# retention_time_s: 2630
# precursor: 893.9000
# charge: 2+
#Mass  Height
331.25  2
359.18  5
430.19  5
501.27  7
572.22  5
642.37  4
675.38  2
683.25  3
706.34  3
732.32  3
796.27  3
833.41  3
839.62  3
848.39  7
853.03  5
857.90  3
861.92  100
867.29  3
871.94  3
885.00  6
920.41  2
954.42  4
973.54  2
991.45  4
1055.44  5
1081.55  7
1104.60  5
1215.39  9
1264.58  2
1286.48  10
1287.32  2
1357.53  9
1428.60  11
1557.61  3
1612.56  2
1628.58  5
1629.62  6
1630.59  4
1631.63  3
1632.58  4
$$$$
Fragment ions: {"a1": 331.25, "b1": 359.18, "b2": 430.19, "b3": 501.27, "b4": 572.22, "y5": 683.25, "b5": 732.32, "y6": 796.27, "b6": 833.41, "y7": 867.29, "p-H2O++": 885.00, "b7": 920.41, "y8": 954.42, "b8-H2O": 973.54, "b8": 991.45, "y9": 1055.44, "b9": 1104.60, "y10": 1215.39, "b10": 1264.58, "y11": 1286.48, "y11 13C": 1287.32, "y12": 1357.53, "y13": 1428.60, "b13": 1612.56}
ID: (tmt)-EAAAC(cam)TSALC(cam)C(cam)MGR
Estimated confidence: 99%
Modifications: a TMT 6/10/11-plex tag on the N-terminus, carbamidomethylation on C5, carbamidomethylation on C10 and carbamidomethylation on C11; Molecular formula: C66[13C]4H120N21[15N]O24S4; Calculated mass: 1785.7833 Da; Precursor mass error: +1.2 ppm; Cleavages seen: 11 of 13; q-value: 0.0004; Protein's organism: Homo sapiens; Observed mass: 1785.785 Da; Order not fixed by the main ion series: C11-G13

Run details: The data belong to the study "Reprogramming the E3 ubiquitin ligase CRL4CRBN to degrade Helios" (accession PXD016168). In terms of species, the sample is from Homo sapiens. Recorded for this sample: run type: fraction series; strain: Jurkat; material: cells; health: T-cell acute lymphoblastic leukemia cell line; time: 4 hours; tmt channels: vehicle (DMSO) x3, ALV1 1 µM, ALV2 1 µM; fraction: 2. Proteolytic enzyme: trypsin. Precursors were fragmented using CID; instrument: Orbitrap Fusion Lumos. Fragment tolerance: 0.5 m/z.